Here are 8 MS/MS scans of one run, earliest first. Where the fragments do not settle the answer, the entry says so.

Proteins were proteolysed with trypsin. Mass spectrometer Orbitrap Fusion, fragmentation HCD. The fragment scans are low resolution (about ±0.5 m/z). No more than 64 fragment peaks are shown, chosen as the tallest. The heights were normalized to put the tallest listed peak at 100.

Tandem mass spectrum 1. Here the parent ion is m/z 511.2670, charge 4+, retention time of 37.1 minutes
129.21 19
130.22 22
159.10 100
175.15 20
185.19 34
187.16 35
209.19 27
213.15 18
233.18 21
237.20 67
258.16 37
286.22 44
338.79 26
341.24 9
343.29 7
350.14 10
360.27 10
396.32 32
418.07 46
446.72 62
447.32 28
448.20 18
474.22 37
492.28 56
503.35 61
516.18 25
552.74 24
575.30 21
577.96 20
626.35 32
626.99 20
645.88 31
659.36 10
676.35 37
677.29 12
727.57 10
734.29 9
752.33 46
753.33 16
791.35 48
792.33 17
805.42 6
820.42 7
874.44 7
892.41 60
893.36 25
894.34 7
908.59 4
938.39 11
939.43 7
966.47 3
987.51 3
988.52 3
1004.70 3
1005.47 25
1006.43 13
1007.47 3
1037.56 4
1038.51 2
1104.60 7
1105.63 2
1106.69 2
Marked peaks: y3 +GRK = 360.27; y5 +NT = 575.30; y6 +T = 676.35; y6 2+ = 338.79; y7 +N[+0.9840] = 791.35; y7 2+ = 396.32; y8 +T = 892.41; y8 2+ = 446.72; y9 +I = 1005.47; y9 2+ = 503.35; y10 +V = 1104.60; y10 2+ = 552.74; y11 2+ +W = 645.88; y12 2+ +Y = 727.57; b2 +HV = 237.20; b5 +PGT = 492.28; b7 +PY = 752.33; b8 +W = 938.39; b9 +V = 1037.56; b11 2+ +IT = 626.35; y3-NH3 = 343.29; y6-NH3 = 659.36; y8-H2O = 874.44; y9-H2O = 987.51; b5-H2O = 474.22; a2 = 209.19; b13 2+ or b7-H2O = 734.29; Imm-W = 159.10; y6 isotope = 677.29; b7 isotope = 753.33; y7 isotope = 792.33; y8 isotope = 893.36; y9 isotope = 1006.43; b9 isotope = 1038.51; y10 isotope = 1105.63
Leading candidate: HVPGTPYWVITN[+0.9840]TNTGRK - 0.99
Mass error: +0.4 ppm; Matched intensity: 67%

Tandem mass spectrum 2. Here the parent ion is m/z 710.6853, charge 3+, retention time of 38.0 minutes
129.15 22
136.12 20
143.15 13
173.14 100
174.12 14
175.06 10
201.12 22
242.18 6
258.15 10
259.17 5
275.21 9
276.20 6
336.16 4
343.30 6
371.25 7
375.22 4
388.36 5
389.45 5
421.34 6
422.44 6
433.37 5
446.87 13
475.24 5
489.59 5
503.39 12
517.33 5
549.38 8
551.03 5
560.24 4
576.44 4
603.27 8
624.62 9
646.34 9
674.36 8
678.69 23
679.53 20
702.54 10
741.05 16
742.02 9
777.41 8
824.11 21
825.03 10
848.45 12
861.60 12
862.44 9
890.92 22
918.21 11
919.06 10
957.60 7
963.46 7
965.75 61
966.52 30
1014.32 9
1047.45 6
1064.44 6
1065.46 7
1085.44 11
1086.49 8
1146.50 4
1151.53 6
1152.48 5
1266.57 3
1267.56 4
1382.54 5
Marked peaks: y2 +KK = 275.21; y3 +I = 388.36; y4 +E = 517.33; y5 +E = 646.34; y6 +M = 777.41; y7 +A = 848.45; y8 +D = 963.46; y9 +T = 1064.44; y10 +S = 1151.53; y10 2+ = 576.44; y11 +N[+0.9840] = 1266.57; y14 2+ +HQD = 824.11; y17 2+ +GLI = 965.75; b2 +SI = 201.12; b3 +G = 258.15; b7 2+ = 375.22; y1-H2O = 129.15; y9-NH3 = 1047.45; b6-H2O = 603.27; a2 = 173.14; a4 = 343.30; y10 isotope = 1152.48
Leading candidate: SIGLIHQDN[+0.9840]STDAMEEIKK - 0.80; SIGLIHQ[+0.9840]DNSTDAMEEIKK - 0.10

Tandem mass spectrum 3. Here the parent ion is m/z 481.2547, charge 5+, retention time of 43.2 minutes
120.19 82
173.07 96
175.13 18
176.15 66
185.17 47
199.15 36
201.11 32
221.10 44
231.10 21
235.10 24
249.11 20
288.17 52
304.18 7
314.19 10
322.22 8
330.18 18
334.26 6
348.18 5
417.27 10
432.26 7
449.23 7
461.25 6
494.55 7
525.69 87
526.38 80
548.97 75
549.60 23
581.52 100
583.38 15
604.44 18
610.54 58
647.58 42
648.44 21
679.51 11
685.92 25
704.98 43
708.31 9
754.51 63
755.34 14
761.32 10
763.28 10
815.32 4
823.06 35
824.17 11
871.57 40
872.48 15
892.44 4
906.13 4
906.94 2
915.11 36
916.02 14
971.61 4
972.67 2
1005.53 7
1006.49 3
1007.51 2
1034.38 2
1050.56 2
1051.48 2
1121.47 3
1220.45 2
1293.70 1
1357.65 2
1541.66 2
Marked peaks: y1 +R = 175.13; y2 +I = 288.17; y3 +E = 417.27; y5 +QY = 708.31; y8 +ARD = 1050.56; y8 2+ = 525.69; y9 2+ +D = 583.38; y10 +K = 1293.70; y10 2+ = 647.58; y10 3+ = 432.26; y11 2+ +N[+0.9840] = 704.98; y12 2+ +V = 754.51; y13 2+ +H = 823.06; y13 3+ = 548.97; y14 2+ +P = 871.57; y14 3+ = 581.52; y15 2+ +S = 915.11; y16 2+ +I = 971.61; y17 3+ +L = 685.92; b2 +FT = 249.11; b3 +V = 348.18; b4 +L = 461.25; y15-H2O 2+ = 906.13; y15-H2O 3+ = 604.44; b3-H2O = 330.18; a2 = 221.10; b2-H2O or b4 2+ = 231.10; y15 3+ or b11-H2O 2+ = 610.54; Imm-F = 120.19
Leading candidate: FTVLISPHVN[+0.9840]KDARDQYEIR - 0.75; FTVLISPHVNKDARDQ[+0.9840]YEIR - 0.10; none of these - 0.15

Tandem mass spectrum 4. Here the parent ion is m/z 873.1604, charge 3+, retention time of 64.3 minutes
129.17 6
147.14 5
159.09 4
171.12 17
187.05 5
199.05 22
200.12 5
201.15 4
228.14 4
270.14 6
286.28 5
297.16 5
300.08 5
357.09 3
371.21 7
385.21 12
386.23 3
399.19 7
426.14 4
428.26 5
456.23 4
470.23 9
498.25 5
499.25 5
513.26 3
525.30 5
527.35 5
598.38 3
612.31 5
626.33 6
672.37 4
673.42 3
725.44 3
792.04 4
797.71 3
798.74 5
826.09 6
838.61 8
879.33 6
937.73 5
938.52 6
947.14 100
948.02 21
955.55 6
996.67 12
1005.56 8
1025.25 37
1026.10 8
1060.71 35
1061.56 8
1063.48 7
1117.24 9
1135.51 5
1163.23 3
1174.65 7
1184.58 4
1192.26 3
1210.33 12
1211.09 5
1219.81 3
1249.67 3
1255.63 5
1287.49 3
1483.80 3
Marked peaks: y1 +K = 147.14; y6 = 672.37; y10 = 1184.58; y11 +A = 1255.63; y13 +N[+0.9840]I = 1483.80; y17 2+ = 947.14; y18 2+ +V = 996.67; y19 2+ +G = 1025.25; y20 2+ +A = 1060.71; y21 2+ +I = 1117.24; y22 2+ +D = 1174.65; y23 2+ +A = 1210.33; b2 +VV = 199.05; b3 +A = 270.14; b4 +D = 385.21; b5 +I = 498.25; b7 +AG = 626.33; b8 +V = 725.44; b13 = 1249.67; y1-H2O = 129.17; y4-H2O = 428.26; a2 = 171.12; a5 = 470.23; b4 isotope = 386.23
Leading candidate: VVADIAGVPAQIN[+0.9840]IAEVRKPELDAK - 0.65; VVADIAGVPAQ[+0.9840]INIAEVRKPELDAK - 0.30

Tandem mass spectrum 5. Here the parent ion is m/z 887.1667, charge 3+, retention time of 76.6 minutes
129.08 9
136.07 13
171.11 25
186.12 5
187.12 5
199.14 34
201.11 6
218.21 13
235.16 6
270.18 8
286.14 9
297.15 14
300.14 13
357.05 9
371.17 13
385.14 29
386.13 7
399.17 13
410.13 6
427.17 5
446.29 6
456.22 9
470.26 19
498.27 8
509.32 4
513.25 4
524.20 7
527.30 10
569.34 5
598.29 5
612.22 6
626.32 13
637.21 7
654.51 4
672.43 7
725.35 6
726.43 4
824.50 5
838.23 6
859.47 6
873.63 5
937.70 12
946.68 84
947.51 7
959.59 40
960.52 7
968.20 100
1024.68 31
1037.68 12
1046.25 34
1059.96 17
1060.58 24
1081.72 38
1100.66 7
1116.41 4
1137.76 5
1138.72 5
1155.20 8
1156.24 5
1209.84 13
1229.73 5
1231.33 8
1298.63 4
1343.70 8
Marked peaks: y2 +AK = 218.21; y4 +LD = 446.29; y11 = 1298.63; y17 2+ = 968.20; y19 2+ +GV = 1046.25; y20 2+ +A = 1081.72; y23 2+ +ADI = 1231.33; b2 +VV = 199.14; b3 +A = 270.18; b4 +D = 385.14; b5 +I = 498.27; b6 +A = 569.34; b7 +G = 626.32; b8 +V = 725.35; y1-H2O = 129.08; y2-NH3 = 201.11; b14-H2O = 1343.70; b22-H2O 2+ = 1155.20; a2 = 171.11; a5 = 470.26; b4 isotope = 386.13; b8 isotope = 726.43
Leading candidate: VVADIAGVPAQINIAEVRK[+43.0058]PELDAK - 0.35; none of these - 0.65

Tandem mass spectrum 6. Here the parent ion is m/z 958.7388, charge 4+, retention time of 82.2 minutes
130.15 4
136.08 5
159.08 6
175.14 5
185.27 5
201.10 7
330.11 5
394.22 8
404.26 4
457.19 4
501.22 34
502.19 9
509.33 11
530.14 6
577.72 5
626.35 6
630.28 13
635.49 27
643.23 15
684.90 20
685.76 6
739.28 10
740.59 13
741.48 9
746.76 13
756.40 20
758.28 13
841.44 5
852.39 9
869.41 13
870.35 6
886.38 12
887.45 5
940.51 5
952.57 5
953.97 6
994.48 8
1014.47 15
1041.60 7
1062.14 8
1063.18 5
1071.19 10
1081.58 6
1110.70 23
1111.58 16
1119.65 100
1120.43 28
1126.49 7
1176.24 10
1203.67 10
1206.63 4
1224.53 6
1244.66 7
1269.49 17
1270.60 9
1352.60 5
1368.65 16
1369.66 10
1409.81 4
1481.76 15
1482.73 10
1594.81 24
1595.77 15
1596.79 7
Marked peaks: y1 +R = 175.14; y4 +SAA = 404.26; y5 +P = 501.22; y6 +E = 630.28; y7 +Q = 758.28; y8 +Q = 886.38; y9 +Q = 1014.47; y11 +TE = 1244.66; y19 2+ = 1071.19; y20 2+ +P = 1119.65; y20 3+ = 746.76; y21 2+ +I = 1176.24; b2 +AE = 201.10; b3 +E = 330.11; b6 +LAE = 643.23; b9 +ERI = 1041.60; b10 2+ +L = 577.72; b11 +D = 1269.49; b11 2+ = 635.49; b12 +V = 1368.65; b12 2+ = 684.90; b13 +L = 1481.76; b14 +I = 1594.81; b18 2+ = 994.48; b25 2+ = 1409.81; y8-NH3 = 869.41; y20-H2O 2+ = 1110.70; Imm-W = 159.08; y5 isotope = 502.19; y8-NH3 isotope = 870.35; y8 isotope = 887.45; b11 isotope = 1270.60; b12 isotope = 1369.66; b13 isotope = 1482.73; b14 isotope = 1595.77
Leading candidate: AEELAEERILDVLIPPAKNN[+0.9840]WGQTEQQQEPSAAR - 0.40; AEELAEERILDVLIPPAKN[+0.9840]NWGQTEQQQEPSAAR - 0.35; AEELAEERILDVLIPPAKNNWGQ[+0.9840]TEQQQEPSAAR - 0.15

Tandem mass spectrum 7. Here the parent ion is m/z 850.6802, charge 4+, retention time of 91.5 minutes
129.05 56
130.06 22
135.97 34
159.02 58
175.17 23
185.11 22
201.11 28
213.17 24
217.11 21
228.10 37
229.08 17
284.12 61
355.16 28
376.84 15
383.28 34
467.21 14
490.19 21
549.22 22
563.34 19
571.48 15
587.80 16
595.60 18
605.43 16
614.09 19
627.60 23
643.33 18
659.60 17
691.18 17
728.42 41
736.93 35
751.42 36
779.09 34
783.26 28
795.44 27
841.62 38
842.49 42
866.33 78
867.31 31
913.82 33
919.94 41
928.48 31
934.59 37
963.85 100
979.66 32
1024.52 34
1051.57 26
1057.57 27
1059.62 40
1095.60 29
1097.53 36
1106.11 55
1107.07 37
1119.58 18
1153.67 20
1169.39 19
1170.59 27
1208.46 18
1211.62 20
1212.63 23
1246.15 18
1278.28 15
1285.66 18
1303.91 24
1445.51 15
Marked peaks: y1 +R = 175.17; y4 +FKV = 549.22; y6 +SD = 751.42; y7 +D = 866.33; y8 +L = 979.66; y8 2+ = 490.19; y10 2+ +DN[+0.9840] = 605.43; y13 2+ +EFA = 779.09; y18 2+ = 1059.62; y22 2+ = 1303.91; y24 2+ +PW = 1445.51; y24 3+ = 963.85; b3 +LGI = 284.12; b4 +V = 383.28; b20 2+ = 1153.67; b18-H2O 2+ = 1051.57; Imm-W = 159.02; y7 isotope = 867.31
Leading candidate: LGIVKPWNSTWFANTKEFADN[+0.9840]LDSDFKVR - 0.60; LGIVKPWN[+0.9840]STWFANTKEFADNLDSDFKVR - 0.20; LGIVKPWNSTWFAN[+0.9840]TKEFADNLDSDFKVR - 0.15

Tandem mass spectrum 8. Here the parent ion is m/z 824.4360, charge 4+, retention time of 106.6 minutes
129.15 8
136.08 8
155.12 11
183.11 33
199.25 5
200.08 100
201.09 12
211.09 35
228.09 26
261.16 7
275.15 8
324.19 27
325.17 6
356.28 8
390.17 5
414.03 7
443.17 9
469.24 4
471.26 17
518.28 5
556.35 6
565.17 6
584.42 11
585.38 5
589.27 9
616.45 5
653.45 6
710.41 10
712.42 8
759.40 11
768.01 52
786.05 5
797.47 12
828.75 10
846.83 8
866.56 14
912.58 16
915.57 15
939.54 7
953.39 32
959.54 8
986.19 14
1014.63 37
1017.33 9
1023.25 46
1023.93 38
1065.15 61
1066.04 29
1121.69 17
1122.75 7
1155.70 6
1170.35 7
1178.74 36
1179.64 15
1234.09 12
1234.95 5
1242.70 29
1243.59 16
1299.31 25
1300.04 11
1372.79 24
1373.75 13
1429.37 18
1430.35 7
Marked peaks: y3 +GAK = 275.15; y4 +D = 390.17; y5 +K = 518.28; y6 +A = 589.27; y8 +GI = 759.40; y10 +AE = 959.54; y15 2+ = 797.47; y16 2+ +V = 846.83; y16 3+ = 565.17; y17 2+ +M = 912.58; y18 2+ +F = 986.19; y19 2+ +G = 1014.63; y20 2+ +T = 1065.15; y20 3+ = 710.41; y21 2+ +I = 1121.69; y22 2+ +N = 1178.74; y23 2+ +Q = 1242.70; y23 3+ = 828.75; y24 2+ +L = 1299.31; y24 3+ = 866.56; y25 2+ +F = 1372.79; y25 3+ = 915.57; y26 2+ +L = 1429.37; y26 3+ = 953.39; b2 +NI = 228.09; b8 = 939.54; y1-H2O = 129.15; b2-NH3 = 211.09; a2 or y2-H2O = 200.08; y23-NH3 2+ or y23-H2O 2+ = 1234.09; Imm-Y = 136.08
Leading candidate: NIPLLFLQNITGFMVGRD[+14.0157]YEAEGIAKDGAK - 0.40; NIPLLFLQNITGFMVGRDYE[+14.0157]AEGIAKDGAK - 0.25; NIPLLFLQNITGFMVGR[+14.0157]DYEAEGIAKDGAK - 0.20; NIPLLFLQNITGFMVGRDYEAE[+14.0157]GIAKDGAK - 0.05
Protein's organism: Mus musculus